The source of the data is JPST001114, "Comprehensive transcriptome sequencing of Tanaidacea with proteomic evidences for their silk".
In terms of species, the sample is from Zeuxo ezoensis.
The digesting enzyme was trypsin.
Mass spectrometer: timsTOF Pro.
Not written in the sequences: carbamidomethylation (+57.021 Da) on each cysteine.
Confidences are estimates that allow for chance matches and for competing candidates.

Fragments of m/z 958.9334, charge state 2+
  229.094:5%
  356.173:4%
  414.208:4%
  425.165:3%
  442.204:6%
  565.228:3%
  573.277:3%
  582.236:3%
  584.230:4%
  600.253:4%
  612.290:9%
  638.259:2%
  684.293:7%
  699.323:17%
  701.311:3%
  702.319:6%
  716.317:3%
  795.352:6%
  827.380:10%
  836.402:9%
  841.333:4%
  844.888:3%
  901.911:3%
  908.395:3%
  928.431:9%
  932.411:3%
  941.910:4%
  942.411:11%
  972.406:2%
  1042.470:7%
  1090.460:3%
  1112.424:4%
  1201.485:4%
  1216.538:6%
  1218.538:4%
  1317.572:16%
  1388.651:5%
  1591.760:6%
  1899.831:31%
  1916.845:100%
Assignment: NNVNSATSSNTGASSGSFSK, probability 99%
Calculated monoisotopic mass: 1915.8508 Da
Bonds covered: 12 of 19
Protein: Fibroin 2A (A0A8K1SRZ6)
Termini: one end was not made by the enzyme
Order not shown by the fragments: G12-A13, S15-K20
Interpreted peaks:
612.290: y6
699.323: y7
827.380: y9
928.431: y10
1042.470: y11
1216.538: y13
1317.572: y14
1388.651: y15
795.352: y17²⁺
844.888: y18²⁺
901.911: y19²⁺
229.094: b2
442.204: b4
701.311: b7
1090.460: b11
1218.538: b13
600.253: y13-NH3²⁺
684.293: b7-NH3
972.406: b10-NH3
1201.485: b13-NH3
414.208: a4
1916.845: precursor